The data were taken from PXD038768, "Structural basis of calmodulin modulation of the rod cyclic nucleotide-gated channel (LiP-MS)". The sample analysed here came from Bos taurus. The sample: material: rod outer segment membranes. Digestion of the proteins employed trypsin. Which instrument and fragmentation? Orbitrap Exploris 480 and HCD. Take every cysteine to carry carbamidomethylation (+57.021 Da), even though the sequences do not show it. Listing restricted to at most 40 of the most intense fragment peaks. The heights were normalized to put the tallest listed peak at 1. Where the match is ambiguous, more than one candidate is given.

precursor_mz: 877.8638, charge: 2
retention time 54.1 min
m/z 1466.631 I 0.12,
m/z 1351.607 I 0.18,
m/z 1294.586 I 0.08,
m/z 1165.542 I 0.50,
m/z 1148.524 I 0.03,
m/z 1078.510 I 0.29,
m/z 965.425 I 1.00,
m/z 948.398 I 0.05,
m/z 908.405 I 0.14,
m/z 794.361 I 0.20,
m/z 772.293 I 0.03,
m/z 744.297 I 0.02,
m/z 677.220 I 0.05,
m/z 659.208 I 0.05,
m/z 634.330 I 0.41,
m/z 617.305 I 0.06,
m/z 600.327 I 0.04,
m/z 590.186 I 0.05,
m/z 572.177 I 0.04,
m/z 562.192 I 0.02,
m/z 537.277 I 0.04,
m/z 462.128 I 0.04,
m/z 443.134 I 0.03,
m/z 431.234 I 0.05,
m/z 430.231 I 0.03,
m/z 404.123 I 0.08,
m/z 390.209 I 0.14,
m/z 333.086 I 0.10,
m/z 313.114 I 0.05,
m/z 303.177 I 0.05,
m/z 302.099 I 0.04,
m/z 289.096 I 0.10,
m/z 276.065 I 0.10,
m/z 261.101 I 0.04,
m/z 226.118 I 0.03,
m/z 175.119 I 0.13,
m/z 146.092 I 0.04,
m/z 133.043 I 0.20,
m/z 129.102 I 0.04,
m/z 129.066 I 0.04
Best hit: AGCDGESIGNCPFSQR
Reliability: 99%
PTMs: only the fixed ones
Elemental formula: C69H107N23O27S2
Matched intensity: 94%
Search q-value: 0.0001
Source protein: Chloride intracellular channel protein (CLIC6, A0ABI0P1C8)
Residues: 29-44
Observed mass: 1753.713 Da
Labelled peaks:
m/z 1466.631 I 0.12 "y13+",
m/z 1351.607 I 0.18 "y12+",
m/z 1294.586 I 0.08 "y11+",
m/z 1165.542 I 0.50 "y10+",
m/z 1148.524 I 0.03 "y10-NH3+",
m/z 1078.510 I 0.29 "y9+",
m/z 965.425 I 1.00 "y8+",
m/z 948.398 I 0.05 "y8-NH3+",
m/z 908.405 I 0.14 "y7+",
m/z 794.361 I 0.20 "y6+",
m/z 772.293 I 0.03 "b8-H2O+",
m/z 744.297 I 0.02 "unknown",
m/z 677.220 I 0.05 "b7+",
m/z 659.208 I 0.05 "b7-H2O+",
m/z 634.330 I 0.41 "y5+",
m/z 617.305 I 0.06 "y5-NH3+",
m/z 600.327 I 0.04 "unknown",
m/z 590.186 I 0.05 "b6+",
m/z 572.177 I 0.04 "b6-H2O+",
m/z 562.192 I 0.02 "a6+",
m/z 537.277 I 0.04 "y4+",
m/z 462.128 I 0.04 "internal CDGE",
m/z 443.134 I 0.03 "b5-H2O+",
m/z 431.234 I 0.05 "unknown",
m/z 430.231 I 0.03 "unknown",
m/z 404.123 I 0.08 "b4+",
m/z 390.209 I 0.14 "y3+",
m/z 333.086 I 0.10 "internal GCD",
m/z 313.114 I 0.05 "unknown",
m/z 303.177 I 0.05 "y2+",
m/z 302.099 I 0.04 "internal DGE",
m/z 289.096 I 0.10 "b3+",
m/z 276.065 I 0.10 "internal CD",
m/z 261.101 I 0.04 "a3+",
m/z 226.118 I 0.03 "unknown",
m/z 175.119 I 0.13 "y1+",
m/z 146.092 I 0.04 "unknown",
m/z 133.043 I 0.20 "Imm-C(cam)",
m/z 129.102 I 0.04 "unknown",
m/z 129.066 I 0.04 "b2+"